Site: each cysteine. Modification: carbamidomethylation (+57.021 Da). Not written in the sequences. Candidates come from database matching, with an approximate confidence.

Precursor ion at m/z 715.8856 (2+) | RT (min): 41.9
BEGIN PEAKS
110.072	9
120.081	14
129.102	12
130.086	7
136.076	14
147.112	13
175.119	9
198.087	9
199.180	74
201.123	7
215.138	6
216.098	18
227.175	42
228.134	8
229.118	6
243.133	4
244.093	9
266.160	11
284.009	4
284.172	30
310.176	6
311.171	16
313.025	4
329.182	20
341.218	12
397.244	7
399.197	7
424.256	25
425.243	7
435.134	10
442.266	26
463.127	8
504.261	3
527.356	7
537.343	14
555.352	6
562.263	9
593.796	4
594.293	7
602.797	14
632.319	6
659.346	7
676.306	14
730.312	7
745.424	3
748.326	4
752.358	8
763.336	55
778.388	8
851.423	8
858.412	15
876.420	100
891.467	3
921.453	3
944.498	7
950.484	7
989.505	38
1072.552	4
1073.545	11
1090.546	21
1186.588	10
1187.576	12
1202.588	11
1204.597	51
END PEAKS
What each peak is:
- y1 +K, 147.112
- y2 +H, 284.172
- y3 +D, 399.197
- y4 +Y, 562.263
- y5 +N, 676.306
- y6 +S, 763.336
- y7 +L, 876.420
- y8 +I, 989.505
- y9 +T, 1090.546
- y10 +N, 1204.597
- y10++, 602.797
- y11++ +L, 659.346
- b2 +IL, 227.175
- b3 +N, 341.218
- b4 +T, 442.266
- b5 +I, 555.352
- y1-H2O, 129.102
- y1-NH3, 130.086
- y2-H2O, 266.160
- y7-H2O, 858.412
- y9-H2O, 1072.552
- y10-H2O, 1186.588
- y10-NH3, 1187.576
- y10-H2O++, 593.796
- y10-NH3++, 594.293
- b4-H2O, 424.256
- b4-NH3, 425.243
- b5-H2O, 537.343
- a2, 199.180
- a5, 527.356
- NT-H2O internal, 198.087
- LS internal, 201.123
- TI internal, 215.138
- NT internal, 216.098
- LN internal, 228.134
- LNT-H2O internal, 311.171
- LNT internal, 329.182
- imm. H, 110.072
- imm. Y, 136.076
First choice: ILNTILSNYDHK (very high, 99%)
Theoretical neutral mass: 1429.7565 Da
Precursor error: +0.1 ppm
Bond coverage: 11 of 11
From protein: Gamma-aminobutyric acid receptor subunit epsilon (GABRE, P78334)
Residues: 74-85
Species: Homo sapiens
Measured neutral mass: 1429.757 Da

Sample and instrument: Sample source (organism): Homo sapiens. Proteins were subjected to digestion with trypsin. Fragmented by HCD.